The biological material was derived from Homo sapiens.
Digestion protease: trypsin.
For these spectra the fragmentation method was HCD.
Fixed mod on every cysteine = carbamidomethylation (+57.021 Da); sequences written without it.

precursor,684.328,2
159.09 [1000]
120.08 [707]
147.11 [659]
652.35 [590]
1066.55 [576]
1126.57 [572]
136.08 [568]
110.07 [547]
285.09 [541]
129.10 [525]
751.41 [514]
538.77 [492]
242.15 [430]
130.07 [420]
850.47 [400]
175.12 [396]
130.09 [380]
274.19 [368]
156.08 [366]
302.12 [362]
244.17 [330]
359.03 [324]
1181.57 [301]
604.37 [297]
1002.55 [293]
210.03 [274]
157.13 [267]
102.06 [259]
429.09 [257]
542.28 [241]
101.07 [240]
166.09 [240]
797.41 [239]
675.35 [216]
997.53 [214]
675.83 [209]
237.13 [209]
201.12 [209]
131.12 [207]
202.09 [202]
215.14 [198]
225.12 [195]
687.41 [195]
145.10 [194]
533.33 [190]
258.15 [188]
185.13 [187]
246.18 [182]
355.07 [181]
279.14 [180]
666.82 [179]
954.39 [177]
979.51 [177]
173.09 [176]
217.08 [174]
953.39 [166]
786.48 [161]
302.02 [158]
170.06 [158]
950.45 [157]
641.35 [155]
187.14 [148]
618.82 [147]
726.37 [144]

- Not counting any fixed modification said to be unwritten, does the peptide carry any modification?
  Yes, the peptide has oxidation on M6.

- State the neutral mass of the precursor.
  Take the m/z, subtract 1.00728, multiply what remains by 2, and you get 1366.641 Da.

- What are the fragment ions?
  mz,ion
102.06,immonium E
129.10,y1-H2O
130.09,y1-NH3
147.11,y1
159.09,immonium W
246.18,y2
302.12,b2
533.33,y5
604.37,y6
687.41,y7-CH4SO
751.41,y7
786.48,y8-CH4SO
850.47,y8
979.51,y9
1002.55,y10-CH4SO
1066.55,y10

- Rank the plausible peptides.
  1) WDSEVM(ox)ASTVVK	near certain

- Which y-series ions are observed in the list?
  y1, y2, y5, y6, y7, y8, y9 and y10.

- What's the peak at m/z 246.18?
  Identity of m/z 246.18: y2 - the last 2 residues (VK), charge 1+.

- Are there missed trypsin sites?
  No missed sites.

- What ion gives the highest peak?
  m/z 159.09: immonium W, the immonium ion of tryptophan.